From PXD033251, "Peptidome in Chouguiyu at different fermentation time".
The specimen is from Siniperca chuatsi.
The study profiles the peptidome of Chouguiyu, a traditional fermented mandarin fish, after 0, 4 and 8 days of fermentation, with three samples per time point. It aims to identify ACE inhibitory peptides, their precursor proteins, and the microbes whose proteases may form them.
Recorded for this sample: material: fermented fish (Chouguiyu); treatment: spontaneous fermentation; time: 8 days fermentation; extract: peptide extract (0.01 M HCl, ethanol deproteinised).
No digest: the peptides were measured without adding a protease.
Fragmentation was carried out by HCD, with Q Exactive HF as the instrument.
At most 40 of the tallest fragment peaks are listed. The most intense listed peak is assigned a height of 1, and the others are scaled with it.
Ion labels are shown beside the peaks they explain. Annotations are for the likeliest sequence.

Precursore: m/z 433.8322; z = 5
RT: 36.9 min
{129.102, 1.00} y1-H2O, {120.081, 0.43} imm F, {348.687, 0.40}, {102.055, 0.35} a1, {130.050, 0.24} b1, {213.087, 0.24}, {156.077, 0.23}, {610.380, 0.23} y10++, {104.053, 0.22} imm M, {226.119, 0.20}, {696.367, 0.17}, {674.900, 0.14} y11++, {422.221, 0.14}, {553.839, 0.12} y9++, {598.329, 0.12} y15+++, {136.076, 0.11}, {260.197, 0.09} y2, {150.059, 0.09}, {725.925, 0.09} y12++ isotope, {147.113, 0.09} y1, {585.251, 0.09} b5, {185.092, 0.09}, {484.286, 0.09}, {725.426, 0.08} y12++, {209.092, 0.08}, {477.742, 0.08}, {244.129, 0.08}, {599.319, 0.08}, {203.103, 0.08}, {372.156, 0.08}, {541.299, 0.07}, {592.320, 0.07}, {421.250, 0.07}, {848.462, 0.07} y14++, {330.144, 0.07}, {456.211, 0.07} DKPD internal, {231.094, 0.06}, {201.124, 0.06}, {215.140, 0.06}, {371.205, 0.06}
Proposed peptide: (ac)-SDKPDMTEIARFDKTKLK (99%)
Monoisotopic mass: 2164.1198 Da; Error: +2.2 ppm; Explained intensity: 56%; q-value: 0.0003; Protein: Thymosin beta (A0A8T9JBE4); Protein positions: 2-19; Observed mass: 2164.125 Da; Residues whose order the peaks leave open: D2-K3, A10-K16